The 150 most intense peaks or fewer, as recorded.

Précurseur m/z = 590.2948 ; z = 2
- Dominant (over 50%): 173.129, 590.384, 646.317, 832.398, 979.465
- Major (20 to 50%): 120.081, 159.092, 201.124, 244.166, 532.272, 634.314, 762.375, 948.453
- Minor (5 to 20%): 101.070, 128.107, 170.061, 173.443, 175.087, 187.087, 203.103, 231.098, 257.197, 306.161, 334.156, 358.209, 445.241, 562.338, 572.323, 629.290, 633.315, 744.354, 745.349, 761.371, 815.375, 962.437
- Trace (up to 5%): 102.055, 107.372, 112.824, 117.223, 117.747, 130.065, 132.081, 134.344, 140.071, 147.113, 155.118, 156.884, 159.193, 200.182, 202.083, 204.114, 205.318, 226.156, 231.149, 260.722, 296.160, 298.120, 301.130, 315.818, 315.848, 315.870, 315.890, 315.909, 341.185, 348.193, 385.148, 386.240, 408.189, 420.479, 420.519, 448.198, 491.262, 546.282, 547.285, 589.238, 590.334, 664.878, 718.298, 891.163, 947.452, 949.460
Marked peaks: 120.081: imm(F), 147.113: y1, 159.092: imm(W), 173.129: a2, 201.124: b2, 202.083: NS internal, 226.156: y2-H2O, 244.166: y2, 301.130: WN internal, 306.161: FW-CO internal, 334.156: FW internal, 341.185: y3-NH3, 348.193: b3, 358.209: y3, 408.189: y7-NH3++, 445.241: y4, 448.198: FWN internal, 532.272: y5, 629.290: y6-NH3, 646.317: y6, 815.375: y7-NH3, 832.398: y7, 962.437: y8-NH3, 979.465: y8
Suggested sequence: TVFWNSSNPK
Reliability: firm, 99%
Modified residues: none
Monoisotopic mass: 1178.5720 Da
Precursor error: +2.6 ppm
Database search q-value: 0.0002
Observed mass: 1178.575 Da
Order not shown by the fragments: T1-V2
Likely interfering peptide: TEWQSGQRW (2+, m/z 589.27): 231.098: b2, 546.282: y4, 633.315: y5, 761.371: y6, 947.452: y7

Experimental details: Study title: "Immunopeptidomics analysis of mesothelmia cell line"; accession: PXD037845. Source species: Homo sapiens. Protease: none. Instrument: Orbitrap Fusion.